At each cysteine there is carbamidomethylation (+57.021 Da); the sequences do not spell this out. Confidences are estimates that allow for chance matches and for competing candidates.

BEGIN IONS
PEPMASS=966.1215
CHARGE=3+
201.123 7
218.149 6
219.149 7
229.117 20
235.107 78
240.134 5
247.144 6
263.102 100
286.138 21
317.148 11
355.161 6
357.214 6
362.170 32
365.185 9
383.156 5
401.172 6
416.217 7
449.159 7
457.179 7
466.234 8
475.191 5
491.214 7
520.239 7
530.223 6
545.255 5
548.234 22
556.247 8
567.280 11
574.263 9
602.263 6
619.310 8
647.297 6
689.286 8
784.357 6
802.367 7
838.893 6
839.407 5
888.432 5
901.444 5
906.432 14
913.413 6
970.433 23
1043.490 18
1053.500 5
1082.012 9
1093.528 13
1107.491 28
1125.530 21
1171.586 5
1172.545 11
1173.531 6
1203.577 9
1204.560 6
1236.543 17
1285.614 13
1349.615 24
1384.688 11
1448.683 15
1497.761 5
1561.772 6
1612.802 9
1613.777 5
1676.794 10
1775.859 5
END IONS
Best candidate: DFVEGVSGGSWVDIVLEHGSCVTTMSK (possible, 55%) / DFVEGVSGGSWVDIVLEHGSCVTTM(ox)AK (unlikely, 35%)
The evidence is split between these peptides.
Annotated peaks for the leading candidate: 201.123: int VT; 219.149: int FV-CO; 229.117: int VE; 235.107: a2; 247.144: int FV; 263.102: b2; 286.138: int VEG; 362.170: b3; 365.185: y3; 466.234: y4; 491.214: b4; 520.239: a5; 530.223: b5-H2O; 548.234: b5; 567.280: y5; 619.310: a6; 647.297: b6; 838.893: y15^2; 888.432: y16^2; 913.413: y8; 970.433: y9; 1053.500: y19^2; 1082.012: y20^2; 1107.491: y10; 1125.530: y21^2; 1203.577: y23^2; 1236.543: y11; 1349.615: y12; 1448.683: b14; 1561.772: y14; 1676.794: y15; 1775.859: y16

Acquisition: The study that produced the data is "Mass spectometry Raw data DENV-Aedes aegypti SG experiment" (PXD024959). The study covers Aedes aegypti and Dengue virus. Protease: trypsin.